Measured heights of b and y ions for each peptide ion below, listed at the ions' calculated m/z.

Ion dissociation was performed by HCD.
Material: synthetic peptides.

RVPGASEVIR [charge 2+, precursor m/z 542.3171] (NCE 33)
BEGIN PEAKS
m/z:175.12 | y:89 | ann:y1
m/z:256.18 | y:29 | ann:b2
m/z:284.66 | y:1 | ann:b6²⁺
m/z:288.20 | y:5 | ann:y2
m/z:349.19 | y:6 | ann:b7²⁺
m/z:387.27 | y:35 | ann:y3
m/z:398.72 | y:6 | ann:b8²⁺
m/z:410.25 | y:2 | ann:b4
m/z:414.73 | y:45 | ann:y8²⁺
m/z:455.26 | y:2 | ann:b9²⁺
m/z:464.27 | y:3 | ann:y9²⁺
m/z:481.29 | y:5 | ann:b5
m/z:516.31 | y:2 | ann:y4
m/z:568.32 | y:6 | ann:b6
m/z:603.35 | y:4 | ann:y5
m/z:674.38 | y:4 | ann:y6
m/z:697.36 | y:62 | ann:b7
m/z:731.40 | y:11 | ann:y7
m/z:796.43 | y:46 | ann:b8
m/z:828.46 | y:100 | ann:y8
m/z:909.52 | y:34 | ann:b9
m/z:927.53 | y:40 | ann:y9
END PEAKS

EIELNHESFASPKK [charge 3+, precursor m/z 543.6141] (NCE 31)
BEGIN PEAKS
m/z:147.11 | y:27 | ann:y1
m/z:243.13 | y:9 | ann:b2
m/z:275.21 | y:5 | ann:y2
m/z:339.20 | y:5 | ann:y6²⁺
m/z:372.26 | y:24 | ann:y3
m/z:459.29 | y:21 | ann:y4
m/z:515.77 | y:25 | ann:y9²⁺
m/z:530.33 | y:23 | ann:y5
m/z:572.79 | y:49 | ann:y10²⁺
m/z:629.33 | y:55 | ann:y11²⁺
m/z:677.40 | y:12 | ann:y6
m/z:693.85 | y:100 | ann:y12²⁺
m/z:764.43 | y:11 | ann:y7
m/z:893.47 | y:10 | ann:y8
END PEAKS

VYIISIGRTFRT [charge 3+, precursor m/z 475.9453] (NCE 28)
BEGIN PEAKS
m/z:120.07 | y:1 | ann:y1
m/z:263.14 | y:24 | ann:b2
m/z:276.17 | y:1 | ann:y2
m/z:340.70 | y:1 | ann:y5²⁺
m/z:369.21 | y:1 | ann:y6²⁺
m/z:376.22 | y:2 | ann:b3
m/z:423.24 | y:1 | ann:y3
m/z:425.75 | y:1 | ann:y7²⁺
m/z:469.26 | y:16 | ann:y8²⁺
m/z:489.31 | y:1 | ann:b4
m/z:524.28 | y:1 | ann:y4
m/z:525.81 | y:42 | ann:y9²⁺
m/z:576.34 | y:1 | ann:b5
m/z:582.35 | y:100 | ann:y10²⁺
m/z:663.88 | y:30 | ann:y11²⁺
m/z:737.41 | y:1 | ann:y6
m/z:937.52 | y:1 | ann:y8
END PEAKS